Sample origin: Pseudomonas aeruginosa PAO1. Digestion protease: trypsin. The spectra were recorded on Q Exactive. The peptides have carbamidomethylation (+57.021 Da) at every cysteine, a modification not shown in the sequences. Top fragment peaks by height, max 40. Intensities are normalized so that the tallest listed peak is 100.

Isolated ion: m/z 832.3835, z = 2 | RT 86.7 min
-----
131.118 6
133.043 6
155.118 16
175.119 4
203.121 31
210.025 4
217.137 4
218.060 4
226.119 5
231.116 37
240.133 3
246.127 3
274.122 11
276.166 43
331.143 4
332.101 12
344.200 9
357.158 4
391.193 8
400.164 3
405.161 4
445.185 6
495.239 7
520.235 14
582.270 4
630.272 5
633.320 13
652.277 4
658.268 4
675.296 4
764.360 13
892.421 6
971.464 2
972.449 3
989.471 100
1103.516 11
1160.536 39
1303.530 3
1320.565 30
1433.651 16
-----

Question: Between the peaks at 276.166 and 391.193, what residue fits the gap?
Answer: The gap equals 115.027 and corresponds to aspartate (D), which has a residue mass of 115.027.

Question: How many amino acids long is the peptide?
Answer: Peptide length = 14 residues.

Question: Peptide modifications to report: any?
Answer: Negative.

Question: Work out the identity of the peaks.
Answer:
133.043	immonium C(cam)
175.119	y1
203.121	a2
218.060	internal CG
226.119	internal PQ
231.116	b2
246.127	internal LC-CO
274.122	internal LC
276.166	y2
331.143	internal LCG
332.101	internal CGN
344.200	b3
357.158	internal PQM
391.193	y3
405.161	internal MLC
445.185	internal LCGN
495.239	y8²⁺
520.235	y4
633.320	y5
652.277	y11-NH3²⁺
658.268	b6-NH3
675.296	b6
764.360	y6
892.421	y7
971.464	y8-H2O
972.449	y8-NH3
989.471	y8
1103.516	y9
1160.536	y10
1303.530	y11-NH3
1320.565	y11
1433.651	y12

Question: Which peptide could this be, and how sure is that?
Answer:
1) VMLCGNPQMIEDTR	0.99

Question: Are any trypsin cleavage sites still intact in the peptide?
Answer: Zero missed sites.

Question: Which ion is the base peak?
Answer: Peak at m/z 989.471, assigned y8: the last 8 residues (PQMIEDTR), charge 1+.

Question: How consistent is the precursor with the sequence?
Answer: We calculate m/z 832.3837, so the error is -0.2 ppm.